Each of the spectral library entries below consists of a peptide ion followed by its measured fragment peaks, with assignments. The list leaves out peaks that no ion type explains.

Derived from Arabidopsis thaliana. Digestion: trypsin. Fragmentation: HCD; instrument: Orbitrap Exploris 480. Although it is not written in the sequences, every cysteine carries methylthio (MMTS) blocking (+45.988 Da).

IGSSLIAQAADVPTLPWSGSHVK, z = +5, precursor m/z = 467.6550
129.103 ; intensité 6 "y1-H2O"
130.087 ; intensité 7 "y1-NH3"
143.082 ; intensité 10 "internal AA"
147.113 ; intensité 9 "y1"
159.092 ; intensité 24 "Imm-W"
171.113 ; intensité 20 "b2"
181.098 ; intensité 44 "internal PT-H2O"
199.108 ; intensité 25 "internal PT"
200.103 ; intensité 33 "internal AQ"
246.182 ; intensité 6 "y2"
256.145 ; intensité 23 "internal PW-CO"
258.109 ; intensité 26 "internal AAD"
271.139 ; intensité 8 "internal AQA"
284.140 ; intensité 19 "internal PW"
294.182 ; intensité 22 "internal PTL-H2O"
299.825 ; intensité 19 "y8+++"
312.192 ; intensité 9 "internal PTL"
317.182 ; intensité 8 "a4"
327.167 ; intensité 25 "b4-H2O"
345.177 ; intensité 24 "b4"
386.168 ; intensité 7 "internal QAAD"
403.553 ; intensité 12 "y11+++"
430.267 ; intensité 20 "a5"
440.256 ; intensité 21 "b5-H2O"
449.233 ; intensité 91 "y8++"
458.262 ; intensité 43 "b5"
505.775 ; intensité 8 "y9++"
527.293 ; intensité 21 "y5"
543.349 ; intensité 6 "a6"
571.346 ; intensité 16 "b6"
596.321 ; intensité 8 "y6-H2O"
604.825 ; intensité 17 "y11++"
614.327 ; intensité 75 "y6"
652.283 ; intensité 11 "internal PWSGSH"
770.445 ; intensité 8 "b8"
800.407 ; intensité 42 "y7"
897.459 ; intensité 100 "y8"
1010.540 ; intensité 9 "y9"
1027.545 ; intensité 13 "b11"
1208.645 ; intensité 8 "y11"
Probability: 0.99

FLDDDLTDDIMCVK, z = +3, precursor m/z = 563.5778
120.081 ; intensité 34 "Imm-F"
129.103 ; intensité 100 "y1-H2O"
130.087 ; intensité 8 "y1-NH3"
147.113 ; intensité 16 "y1"
233.165 ; intensité 17 "a2"
246.182 ; intensité 8 "y2"
261.161 ; intensité 11 "b2"
332.110 ; intensité 3 "internal TDD"
344.146 ; intensité 9 "internal LDD"
346.090 ; intensité 11 "internal DDD"
360.161 ; intensité 4 "internal DIM"
376.188 ; intensité 5 "b3"
395.180 ; intensité 10 "y3"
459.174 ; intensité 7 "internal LDDD"
526.218 ; intensité 18 "y4"
606.243 ; intensité 16 "b5"
639.302 ; intensité 12 "y5"
754.333 ; intensité 8 "y6"
869.357 ; intensité 18 "y7"
970.411 ; intensité 8 "y8"
Probability: 0.99

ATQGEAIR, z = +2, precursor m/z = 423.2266
145.098 ; intensité 33 "a2"
155.082 ; intensité 15 "b2-H2O"
158.093 ; intensité 4 "y1-NH3"
169.062 ; intensité 4 "internal GE-H2O"
173.093 ; intensité 19 "b2"
175.120 ; intensité 28 "y1"
185.129 ; intensité 1 "internal AI"
186.088 ; intensité 2 "internal QG"
187.072 ; intensité 2 "internal GE"
212.104 ; intensité 6 "internal TQ-H2O"
230.115 ; intensité 8 "internal TQ"
240.099 ; intensité 4 "internal GEA-H2O"
258.109 ; intensité 4 "internal GEA"
271.177 ; intensité 3 "y2-NH3"
283.141 ; intensité 4 "b3-H2O"
288.204 ; intensité 11 "y2"
328.181 ; intensité 35 "y6-H2O++"
337.187 ; intensité 2 "y6++"
341.147 ; intensité 1 "b4-NH3"
342.214 ; intensité 2 "y3-NH3"
359.241 ; intensité 24 "y3"
379.198 ; intensité 3 "y7-NH3++"
386.171 ; intensité 1 "internal QGEA"
387.710 ; intensité 2 "y7++"
414.224 ; intensité 2 "precursor-H2O++"
470.275 ; intensité 3 "y4-H2O"
488.284 ; intensité 11 "y4"
545.306 ; intensité 100 "y5"
655.354 ; intensité 8 "y6-H2O"
656.338 ; intensité 25 "y6-NH3"
673.365 ; intensité 63 "y6"
774.415 ; intensité 5 "y7"
Probability: 0.99

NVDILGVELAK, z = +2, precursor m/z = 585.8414
129.103 ; intensité 9 "y1-H2O"
130.087 ; intensité 4 "y1-NH3"
147.113 ; intensité 8 "y1"
157.098 ; intensité 3 "internal GV"
186.124 ; intensité 100 "a2"
197.093 ; intensité 4 "b2-NH3"
200.140 ; intensité 2 "y2-H2O"
201.124 ; intensité 11 "y2-NH3"
214.119 ; intensité 34 "b2"
215.140 ; intensité 2 "internal EL-CO"
218.151 ; intensité 9 "y2"
229.119 ; intensité 11 "internal DI"
243.135 ; intensité 2 "internal EL"
270.182 ; intensité 2 "internal LGV"
286.141 ; intensité 7 "internal GVE"
312.120 ; intensité 3 "b3-NH3"
329.147 ; intensité 29 "b3"
331.234 ; intensité 11 "y3"
342.204 ; intensité 3 "internal DIL"
399.225 ; intensité 14 "internal DILG"
442.230 ; intensité 5 "b4"
442.268 ; intensité 5 "y4-H2O"
460.278 ; intensité 13 "y4"
559.348 ; intensité 3 "y5"
616.368 ; intensité 31 "y6"
729.453 ; intensité 33 "y7"
842.537 ; intensité 13 "y8"
957.565 ; intensité 51 "y9"
Probability: 0.99

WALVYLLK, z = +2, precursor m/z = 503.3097
136.076 ; intensité 27 "Imm-Y"
159.092 ; intensité 100 "Imm-W"
258.124 ; intensité 40 "b2"
376.224 ; intensité 28 "internal LVY"
536.348 ; intensité 38 "y4"
635.418 ; intensité 34 "y5"
819.541 ; intensité 59 "y7"
Probability: 0.99